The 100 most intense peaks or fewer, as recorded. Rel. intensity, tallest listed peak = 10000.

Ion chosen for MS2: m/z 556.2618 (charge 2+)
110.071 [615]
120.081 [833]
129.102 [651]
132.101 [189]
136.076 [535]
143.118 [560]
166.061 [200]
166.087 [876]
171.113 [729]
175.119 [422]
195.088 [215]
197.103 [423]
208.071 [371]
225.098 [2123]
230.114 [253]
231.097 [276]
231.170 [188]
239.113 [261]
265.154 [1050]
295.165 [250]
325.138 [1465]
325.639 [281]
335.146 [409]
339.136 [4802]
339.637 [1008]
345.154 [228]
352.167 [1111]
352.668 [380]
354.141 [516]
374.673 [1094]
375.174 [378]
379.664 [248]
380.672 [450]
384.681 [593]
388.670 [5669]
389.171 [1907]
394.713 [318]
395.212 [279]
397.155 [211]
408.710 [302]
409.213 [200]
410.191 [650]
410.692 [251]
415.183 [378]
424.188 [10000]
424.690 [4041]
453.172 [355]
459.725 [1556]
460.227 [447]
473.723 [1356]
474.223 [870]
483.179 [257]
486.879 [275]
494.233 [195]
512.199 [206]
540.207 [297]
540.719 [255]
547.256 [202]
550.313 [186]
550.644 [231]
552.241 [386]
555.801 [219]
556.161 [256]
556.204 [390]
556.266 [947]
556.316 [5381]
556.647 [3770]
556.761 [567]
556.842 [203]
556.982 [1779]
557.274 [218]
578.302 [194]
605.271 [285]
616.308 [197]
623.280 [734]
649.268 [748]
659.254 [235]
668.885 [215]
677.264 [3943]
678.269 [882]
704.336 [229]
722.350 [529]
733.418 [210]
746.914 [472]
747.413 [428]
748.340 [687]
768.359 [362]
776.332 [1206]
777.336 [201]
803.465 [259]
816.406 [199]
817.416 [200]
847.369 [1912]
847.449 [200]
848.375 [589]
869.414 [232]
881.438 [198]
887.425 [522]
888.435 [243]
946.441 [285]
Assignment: SHEEGHVAVF, 99%
Theoretical neutral mass: 1110.5094 Da
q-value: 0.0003
Source protein: 6-phosphofructo-2-kinase/fructose-2,6-bisphosphatase 1 (PFKFB1, P16118)
Residues: 121-130
Protein's organism: Homo sapiens
Observed mass: 1110.509 Da
Order not fixed by the main ion series: S1-H2
Peaks accounted for: 166.087 [y1]; 265.154 [y2]; 887.425 [y8]; 225.098 [b2]; 354.141 [b3]; 483.179 [b4]; 540.207 [b5]; 677.264 [b6]; 339.136 [b6^2]; 776.332 [b7]; 388.670 [b7^2]; 847.369 [b8]; 424.188 [b8^2]; 946.441 [b9]; 473.723 [b9^2]; 869.414 [y8-H2O]; 659.254 [b6-H2O]; 379.664 [b7-H2O^2]; 415.183 [b8-H2O^2]; 197.103 [a2]; 649.268 [a6]; 748.340 [a7]; 547.256 [p-H2O^2]; 556.266 [p^2]; 143.118 [internal VA-CO]; 171.113 [internal VA]; 195.088 [internal GH]; 453.172 [internal HEEG]; 110.071 [imm H]; 120.081 [imm F]; 339.637 [b6^2+i]; 389.171 [b7^2+i]; 424.690 [b8^2+i]; 474.223 [b9^2+i]; 678.269 [b6+i]; 777.336 [b7+i]; 848.375 [b8+i]; 888.435 [y8+i]

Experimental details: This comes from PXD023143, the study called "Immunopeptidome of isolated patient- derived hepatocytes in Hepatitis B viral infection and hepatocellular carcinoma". Organism: Homo sapiens. The study maps HLA class I peptides presented by primary hepatocytes isolated from liver tissue of patients with HBV infection and/or hepatocellular carcinoma, to find HBV-derived and tumour-associated antigen peptides for immunotherapy. Hepatocytes from tumour-free and tumour tissues were isolated without perfusion, HLA-I complexes were immunoprecipitated, and the eluted peptides were identified by LC-MS/MS. Sample conditions: extract: HLA-I bound peptides (immunoprecipitation). The workflow contained no protease digestion step. The fragmentation method was HCD, and the measurements were made on Orbitrap Fusion Lumos.